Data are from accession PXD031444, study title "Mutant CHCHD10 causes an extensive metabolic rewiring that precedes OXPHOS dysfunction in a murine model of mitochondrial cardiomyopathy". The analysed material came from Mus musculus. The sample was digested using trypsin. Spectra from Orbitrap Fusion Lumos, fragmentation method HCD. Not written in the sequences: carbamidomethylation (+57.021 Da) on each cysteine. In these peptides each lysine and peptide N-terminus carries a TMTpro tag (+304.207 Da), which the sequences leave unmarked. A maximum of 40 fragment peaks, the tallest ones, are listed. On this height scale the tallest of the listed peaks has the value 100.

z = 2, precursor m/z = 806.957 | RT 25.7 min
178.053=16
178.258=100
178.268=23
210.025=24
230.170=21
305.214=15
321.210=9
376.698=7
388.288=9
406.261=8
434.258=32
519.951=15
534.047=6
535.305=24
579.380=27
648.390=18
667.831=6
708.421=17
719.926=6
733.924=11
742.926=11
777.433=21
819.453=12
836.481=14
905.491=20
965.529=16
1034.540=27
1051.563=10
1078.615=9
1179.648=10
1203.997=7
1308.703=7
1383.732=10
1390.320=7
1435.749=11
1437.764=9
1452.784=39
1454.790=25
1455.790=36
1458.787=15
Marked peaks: 579.380 -> y2 +KQ | 708.421 -> y3 +E | 836.481 -> y4 +Q | 965.529 -> y5 +E | 1078.615 -> y6 +I | 1179.648 -> y7 +T | 434.258 -> b1 +E | 535.305 -> b2 +T | 648.390 -> b3 +I | 777.433 -> b4 +E | 905.491 -> b5 +Q | 1034.540 -> b6 +E | 733.924 -> b7++ +K | 819.453 -> y4-NH3 | 406.261 -> a1 | 305.214 -> intact tag
Peptide: ETIEQEKQ
Conf.: confident
Alternatives: nothing close
Modifications: only the fixed ones | Elemental formula: C57[13C]14H119N13[15N]4O24 | Calculated monoisotopic mass: 1611.8965 Da | Explained intensity: 40% | Cleavages seen: 7 of 7 | Source protein: Thymosin beta-4 (Tmsb4x, P20065) | Residues: 39-46 | Species: Mus musculus | Cleavage: one end was not made by the enzyme